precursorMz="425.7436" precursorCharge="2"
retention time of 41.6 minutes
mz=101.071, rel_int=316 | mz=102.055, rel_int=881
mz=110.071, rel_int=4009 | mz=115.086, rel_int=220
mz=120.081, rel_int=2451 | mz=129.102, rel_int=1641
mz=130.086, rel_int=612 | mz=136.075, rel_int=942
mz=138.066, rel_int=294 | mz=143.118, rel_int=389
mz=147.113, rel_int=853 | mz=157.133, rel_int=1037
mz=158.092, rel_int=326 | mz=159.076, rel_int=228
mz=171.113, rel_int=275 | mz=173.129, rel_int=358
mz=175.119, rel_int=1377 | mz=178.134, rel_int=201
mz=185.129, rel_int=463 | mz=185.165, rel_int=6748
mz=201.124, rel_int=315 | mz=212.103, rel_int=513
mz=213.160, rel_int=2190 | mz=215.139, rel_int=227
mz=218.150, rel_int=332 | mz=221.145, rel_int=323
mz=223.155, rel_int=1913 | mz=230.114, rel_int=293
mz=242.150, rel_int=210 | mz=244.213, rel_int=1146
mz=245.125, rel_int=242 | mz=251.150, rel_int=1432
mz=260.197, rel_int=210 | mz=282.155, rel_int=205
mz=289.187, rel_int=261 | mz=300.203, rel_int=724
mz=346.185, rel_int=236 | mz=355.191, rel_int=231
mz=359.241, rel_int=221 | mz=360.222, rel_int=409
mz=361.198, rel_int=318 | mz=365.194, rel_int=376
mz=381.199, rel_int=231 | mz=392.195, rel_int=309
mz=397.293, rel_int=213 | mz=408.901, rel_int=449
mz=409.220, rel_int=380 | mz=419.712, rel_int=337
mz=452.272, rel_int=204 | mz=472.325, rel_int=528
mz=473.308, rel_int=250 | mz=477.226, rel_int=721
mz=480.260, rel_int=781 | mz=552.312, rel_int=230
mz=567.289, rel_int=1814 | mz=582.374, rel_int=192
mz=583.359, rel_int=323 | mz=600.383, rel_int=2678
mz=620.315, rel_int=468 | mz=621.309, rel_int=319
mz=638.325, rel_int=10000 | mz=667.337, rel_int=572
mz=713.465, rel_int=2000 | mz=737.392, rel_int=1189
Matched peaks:
| m/z | ion |
|---|---|
| 175.119 | y1 |
| 409.220 | y3 |
| 480.260 | y4 |
| 567.289 | y5 |
| 638.325 | y6 |
| 737.392 | y7 |
| 213.160 | b2 |
| 158.092 | y1-NH3 |
| 245.125 | y2-NH3 |
| 392.195 | y3-NH3 |
| 620.315 | y6-H2O |
| 185.165 | a2 |
| 143.118 | internal VA-CO |
| 159.076 | internal AS |
| 171.113 | internal VA |
| 212.103 | internal ASA-H2O |
| 230.114 | internal ASA |
| 120.081 | immonium F |
Sequence: LVASAFSR (confidence 99%)
Chemical formula: C38H63N11O11; Calculated monoisotopic mass: 849.4709 Da; Explained intensity: 50%; Backbone bonds with an ion: 6 of 7; From protein: HEAT repeat domain containing protein (EHI_069480, C4LWN6); Neutral mass: 849.473 Da; Residues whose order the peaks leave open: F6-S7

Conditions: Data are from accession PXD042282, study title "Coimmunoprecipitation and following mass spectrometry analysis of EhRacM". The biological material was derived from Entamoeba histolytica HM-1:IMSS. Sample conditions: strain: HM-1:IMSS; material: trophozoites; genotype: HA-EhRacM overexpression; treatment: DSP crosslinking; medium: BIS medium; extract: anti-HA co-immunoprecipitation eluate. Digestion of the proteins employed trypsin. For these measurements the instrument was Orbitrap Fusion Lumos.